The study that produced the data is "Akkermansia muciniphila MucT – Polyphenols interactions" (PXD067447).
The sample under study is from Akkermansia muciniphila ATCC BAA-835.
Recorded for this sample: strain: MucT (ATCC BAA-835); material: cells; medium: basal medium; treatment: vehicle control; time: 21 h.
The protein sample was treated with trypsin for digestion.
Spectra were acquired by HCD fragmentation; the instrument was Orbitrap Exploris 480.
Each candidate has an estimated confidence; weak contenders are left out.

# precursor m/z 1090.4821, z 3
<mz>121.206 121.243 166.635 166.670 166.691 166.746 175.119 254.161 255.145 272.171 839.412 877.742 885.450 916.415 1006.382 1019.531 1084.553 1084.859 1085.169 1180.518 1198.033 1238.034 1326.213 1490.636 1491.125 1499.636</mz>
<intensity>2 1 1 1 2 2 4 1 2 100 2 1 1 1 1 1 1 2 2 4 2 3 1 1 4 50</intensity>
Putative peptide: FNFDDNALYRHPEIMEMRDETEEDPR, possible
Peaks accounted for:
mz,ion
175.12,y(1)
254.16,y(2)-H2O
255.15,y(2)-NH3
272.17,y(2)
1198.03,b(19)^2
1490.64,b(24)-H2O^2
1491.13,b(24)-NH3^2
1499.64,b(24)^2